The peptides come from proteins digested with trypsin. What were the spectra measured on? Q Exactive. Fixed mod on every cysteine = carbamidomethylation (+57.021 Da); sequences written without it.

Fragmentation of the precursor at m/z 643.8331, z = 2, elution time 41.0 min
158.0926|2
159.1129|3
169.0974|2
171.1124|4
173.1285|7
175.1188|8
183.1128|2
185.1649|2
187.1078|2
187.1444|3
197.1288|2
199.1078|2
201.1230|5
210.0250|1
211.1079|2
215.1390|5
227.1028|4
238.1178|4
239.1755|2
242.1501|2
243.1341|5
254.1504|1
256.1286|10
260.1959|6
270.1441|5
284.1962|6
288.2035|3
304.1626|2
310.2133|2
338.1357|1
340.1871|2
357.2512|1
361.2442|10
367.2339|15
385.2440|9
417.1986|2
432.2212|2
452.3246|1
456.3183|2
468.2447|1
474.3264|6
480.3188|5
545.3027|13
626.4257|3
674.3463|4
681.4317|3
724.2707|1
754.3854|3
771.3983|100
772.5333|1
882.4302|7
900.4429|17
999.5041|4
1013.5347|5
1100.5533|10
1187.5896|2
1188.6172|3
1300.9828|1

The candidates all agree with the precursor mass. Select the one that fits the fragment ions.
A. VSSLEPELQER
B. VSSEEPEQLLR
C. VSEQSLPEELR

A.

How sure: 99%
Annotated peaks:
y1-NH3: 158.0926
a2: 159.1129
b2-H2O: 169.0974
int. SL-CO: 173.1285
y1: 175.1188
int. SL-H2O: 183.1128
b2: 187.1078
int. EP-CO: 199.1078
int. SL: 201.1230
int. LE-CO: 215.1390
int. EP: 227.1028
int. LQ: 242.1501
int. LE: 243.1341
b3-H2O: 256.1286
y2: 304.1626
int. LEP: 340.1871
int. SSLE: 417.1986
y3: 432.2212
int. PELQ: 468.2447
y4: 545.3027
y5: 674.3463
y6: 771.3983
y7-H2O: 882.4302
y7: 900.4429
y8: 1013.5347
y9: 1100.5533
y10: 1187.5896